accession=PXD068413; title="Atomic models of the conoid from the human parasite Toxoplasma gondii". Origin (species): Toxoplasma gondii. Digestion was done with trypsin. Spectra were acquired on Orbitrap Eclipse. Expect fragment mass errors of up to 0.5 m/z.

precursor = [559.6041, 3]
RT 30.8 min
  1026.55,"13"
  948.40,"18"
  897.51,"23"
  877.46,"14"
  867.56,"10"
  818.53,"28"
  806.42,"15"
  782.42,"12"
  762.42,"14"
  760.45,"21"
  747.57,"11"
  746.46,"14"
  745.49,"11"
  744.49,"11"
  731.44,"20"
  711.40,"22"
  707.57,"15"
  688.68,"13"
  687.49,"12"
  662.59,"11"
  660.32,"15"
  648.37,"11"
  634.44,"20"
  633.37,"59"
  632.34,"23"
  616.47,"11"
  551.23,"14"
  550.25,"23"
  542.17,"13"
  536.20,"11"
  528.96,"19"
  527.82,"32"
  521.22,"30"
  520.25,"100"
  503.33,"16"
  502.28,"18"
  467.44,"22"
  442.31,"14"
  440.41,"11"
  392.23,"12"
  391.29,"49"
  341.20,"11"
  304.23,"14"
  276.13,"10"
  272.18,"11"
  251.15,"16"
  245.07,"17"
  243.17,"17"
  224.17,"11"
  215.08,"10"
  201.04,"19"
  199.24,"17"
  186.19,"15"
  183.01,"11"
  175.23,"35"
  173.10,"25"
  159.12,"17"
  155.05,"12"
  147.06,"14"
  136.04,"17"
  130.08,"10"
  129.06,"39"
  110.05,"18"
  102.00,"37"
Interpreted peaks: 175.23: y1 +R, 304.23: y2 +E, 391.29: y3 +S, 520.25: y4 +E, 633.37: y5 +L, 762.42: y6 +E, 877.46: y7 +D, 948.40: y8 +A, 660.32: y11^2 +KLE, 688.68: y12^2 +G, 201.04: b2 +EA, 687.49: b13^2, 502.28: y4-H2O, 183.01: b2-H2O, 341.20: b4-H2O, 102.00: a1, 173.10: a2, 392.23: y3 M+1, 521.22: y4 M+1, 634.44: y5 M+1
Candidate sequences:
1. EATGKLEADELESER (prob. 99%)
Modifications: none | Molecular formula: C68H113N19O30 | Precursor error: +0.2 ppm | Share of listed intensity explained: 43% | Bonds covered: 11 of 14 | Residues whose order the peaks leave open: E1-A2, K5-E7